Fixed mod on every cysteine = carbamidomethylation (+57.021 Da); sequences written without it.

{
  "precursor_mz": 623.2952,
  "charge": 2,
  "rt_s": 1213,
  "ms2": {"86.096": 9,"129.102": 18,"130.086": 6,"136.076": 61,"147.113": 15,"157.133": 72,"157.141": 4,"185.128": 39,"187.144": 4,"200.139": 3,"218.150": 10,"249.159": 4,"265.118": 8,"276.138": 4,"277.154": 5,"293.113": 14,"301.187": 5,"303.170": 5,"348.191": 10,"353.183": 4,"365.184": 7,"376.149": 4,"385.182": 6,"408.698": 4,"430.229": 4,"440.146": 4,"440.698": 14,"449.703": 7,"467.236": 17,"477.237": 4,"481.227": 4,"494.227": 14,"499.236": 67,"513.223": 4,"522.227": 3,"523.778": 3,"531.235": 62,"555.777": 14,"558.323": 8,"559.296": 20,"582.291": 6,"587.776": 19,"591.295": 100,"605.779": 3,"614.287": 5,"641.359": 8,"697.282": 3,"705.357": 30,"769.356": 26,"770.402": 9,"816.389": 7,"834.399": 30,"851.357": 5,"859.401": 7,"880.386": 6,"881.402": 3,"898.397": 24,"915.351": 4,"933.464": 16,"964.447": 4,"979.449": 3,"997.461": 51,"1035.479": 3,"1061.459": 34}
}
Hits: {"ALYEM(+15.99)KEM(+15.99)AK": "99%"}
Formula: C53H88N12O18S2
Error: -1.8 ppm
Assignments: y1 147.113, y2 218.150, y3 365.184, y4 494.227, y6 769.356, y6²⁺ 385.182, y7 898.397, y7²⁺ 449.703, y8 1061.459, y8²⁺ 531.235, y9²⁺ 587.776, b2 185.128, b3 348.191, b4 477.237, b7 881.402, y1-H2O 129.102, y1-NH3 130.086, y2-H2O 200.139, y3-CH4SO 301.187, y4-CH4SO 430.229, y5-CH4SO 558.323, y6-CH4SO 705.357, y6-CH4SO²⁺ 353.183, y7-CH4SO 834.399, y7-H2O 880.386, y7-H2O²⁺ 440.698, y8-CH4SO 997.461, y8-CH4SO²⁺ 499.236, y8-H2O²⁺ 522.227, y9-CH4SO²⁺ 555.777, b8-CH4SO 964.447, b9-CH4SO 1035.479, a2 157.133, precursor-CH4SO²⁺ 591.295, precursor-H2O²⁺ 614.287, int LY-CO 249.159, int YE-CO 265.118, int M(+15.99)K 276.138, int LY 277.154, int YE 293.113, int YEM(+15.99) 440.146, imm(L/I) 86.096, imm(Y) 136.076

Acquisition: organism=Prevotella intermedia ATCC 25611 = DSM 20706. Experimental condition: strain: ATCC 25611. The peptides come from proteins digested with trypsin. The mass spectrometer used for acquisition was Orbitrap Fusion Lumos.